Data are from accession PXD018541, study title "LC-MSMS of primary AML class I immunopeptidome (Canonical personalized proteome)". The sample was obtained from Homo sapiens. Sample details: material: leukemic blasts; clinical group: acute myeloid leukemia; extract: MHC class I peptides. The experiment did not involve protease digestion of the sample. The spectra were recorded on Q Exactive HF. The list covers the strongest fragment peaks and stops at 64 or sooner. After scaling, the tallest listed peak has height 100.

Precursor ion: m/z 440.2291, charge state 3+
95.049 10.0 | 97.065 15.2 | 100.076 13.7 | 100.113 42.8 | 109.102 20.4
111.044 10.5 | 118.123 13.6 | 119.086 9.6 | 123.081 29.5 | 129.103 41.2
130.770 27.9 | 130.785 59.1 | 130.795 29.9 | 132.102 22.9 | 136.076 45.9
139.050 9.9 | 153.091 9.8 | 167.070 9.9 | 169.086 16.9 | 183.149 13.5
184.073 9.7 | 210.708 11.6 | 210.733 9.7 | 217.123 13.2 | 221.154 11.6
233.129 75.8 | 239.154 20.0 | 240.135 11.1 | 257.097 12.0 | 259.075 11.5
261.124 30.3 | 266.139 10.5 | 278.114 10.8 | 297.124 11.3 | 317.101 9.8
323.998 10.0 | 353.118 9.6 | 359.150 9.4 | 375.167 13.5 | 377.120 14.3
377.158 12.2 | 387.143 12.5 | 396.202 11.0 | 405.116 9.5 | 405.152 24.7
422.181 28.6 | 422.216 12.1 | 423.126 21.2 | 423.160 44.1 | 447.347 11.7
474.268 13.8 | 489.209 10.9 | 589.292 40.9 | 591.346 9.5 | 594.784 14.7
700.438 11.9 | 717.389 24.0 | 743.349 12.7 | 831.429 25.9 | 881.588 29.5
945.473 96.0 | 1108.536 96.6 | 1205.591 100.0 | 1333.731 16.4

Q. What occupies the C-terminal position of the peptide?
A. Leucine or isoleucine, written L/I.

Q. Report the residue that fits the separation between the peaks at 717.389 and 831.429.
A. The spacing comes out at 114.040. That corresponds to asparagine (N), residue mass 114.043.

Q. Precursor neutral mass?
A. 1317.665 Da, from (m/z − 1.00728) × 3.

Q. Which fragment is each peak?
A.
y1	132.10
y4	474.27
y5	589.29
y6	717.39
y7	831.43
y8	945.47
y9	1108.54
y10	1205.59
y10-NH3^2+	594.78
a2	183.15
int(PYN)	375.17
int(PYNN)	489.21
immonium Y	136.08

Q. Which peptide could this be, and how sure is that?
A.
1. LPYNNKDRDAL: secure, 99%